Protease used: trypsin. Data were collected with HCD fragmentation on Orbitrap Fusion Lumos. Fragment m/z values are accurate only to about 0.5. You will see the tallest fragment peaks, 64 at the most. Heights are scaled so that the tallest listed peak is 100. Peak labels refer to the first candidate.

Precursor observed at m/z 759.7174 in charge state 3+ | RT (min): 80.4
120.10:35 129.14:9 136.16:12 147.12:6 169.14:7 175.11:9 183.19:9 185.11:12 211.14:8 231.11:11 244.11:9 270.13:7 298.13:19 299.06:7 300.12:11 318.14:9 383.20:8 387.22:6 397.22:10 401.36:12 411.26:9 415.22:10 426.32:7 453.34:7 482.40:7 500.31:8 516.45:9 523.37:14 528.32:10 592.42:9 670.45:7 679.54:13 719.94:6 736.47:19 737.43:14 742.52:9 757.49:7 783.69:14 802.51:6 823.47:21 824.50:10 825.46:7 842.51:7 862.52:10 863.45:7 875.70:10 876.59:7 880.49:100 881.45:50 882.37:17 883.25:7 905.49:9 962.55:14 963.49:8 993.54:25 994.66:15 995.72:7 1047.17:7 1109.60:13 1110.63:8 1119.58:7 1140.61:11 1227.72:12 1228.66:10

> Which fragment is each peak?
120.10: imm. F
136.16: imm. Y
175.11: y_1+
231.11: b_2+
300.12: b_3-H2O+
318.14: b_3+
387.22: a_4+
397.22: b_4-H2O+
401.36: y_3+
415.22: b_4+
500.31: a_5+
516.45: y_4+
528.32: b_5+
679.54: y_5+
736.47: y_6+
783.69: y_15++
823.47: y_7+
824.50: y_7+ isotope
862.52: y_8-H2O+ or b_9-H2O+
875.70: y_17++
880.49: y_8+ or b_9+
993.54: y_9+
994.66: y_9+ isotope
1119.58: b_12-H2O+
1140.61: y_10+
1227.72: y_11+
1228.66: y_11+ isotope

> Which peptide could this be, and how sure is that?
DDSPLPSPAGLSFIGSGYDLIR (99%)

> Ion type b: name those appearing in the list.
b2, b3, b4 and b5.

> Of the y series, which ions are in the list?
y1, y3, y4, y5, y6, y7, y9, y10, y11, y15 and y17.

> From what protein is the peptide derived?
MACPF domain-containing protein (A0A913XZX3), residues 38 to 59 (not unique: other genes encoding it, 2).